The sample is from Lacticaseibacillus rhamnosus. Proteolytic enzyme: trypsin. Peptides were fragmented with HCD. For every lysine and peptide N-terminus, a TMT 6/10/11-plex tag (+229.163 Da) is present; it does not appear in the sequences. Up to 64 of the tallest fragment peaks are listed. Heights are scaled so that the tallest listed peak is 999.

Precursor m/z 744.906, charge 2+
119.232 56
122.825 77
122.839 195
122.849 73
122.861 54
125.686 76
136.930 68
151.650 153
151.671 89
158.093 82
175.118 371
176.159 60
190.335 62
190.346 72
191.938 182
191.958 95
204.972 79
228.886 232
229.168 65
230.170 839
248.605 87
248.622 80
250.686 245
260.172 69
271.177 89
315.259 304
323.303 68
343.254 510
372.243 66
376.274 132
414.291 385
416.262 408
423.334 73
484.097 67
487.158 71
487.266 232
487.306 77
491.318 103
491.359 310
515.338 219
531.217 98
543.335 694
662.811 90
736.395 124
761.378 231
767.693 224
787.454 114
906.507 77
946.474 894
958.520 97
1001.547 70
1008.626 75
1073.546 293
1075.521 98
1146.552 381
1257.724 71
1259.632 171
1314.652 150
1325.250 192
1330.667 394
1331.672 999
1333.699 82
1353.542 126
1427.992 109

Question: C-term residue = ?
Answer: The residue is arginine (R).

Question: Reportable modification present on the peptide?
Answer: No, nothing to report.

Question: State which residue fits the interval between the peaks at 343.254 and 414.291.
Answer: A residue mass of 71.037, that of alanine (A), matches the observed gap of 71.037.

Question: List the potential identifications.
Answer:
1. LAEPFGNDQIR: firm, 99%

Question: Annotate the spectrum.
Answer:
158.093  y1-NH3
175.118  y1
230.170  whole tag
271.177  y2-NH3
315.259  a1
343.254  b1
414.291  b2
416.262  y3
515.338  a3
531.217  int PFGND
543.335  b3
736.395  p-NH3(2+)
787.454  b5
946.474  y8
958.520  b7
1073.546  b8
1075.521  y9
1146.552  y10

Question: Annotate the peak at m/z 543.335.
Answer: The m/z 543.335 peak is b3, meaning the first 3 residues (LAE), charge 1+.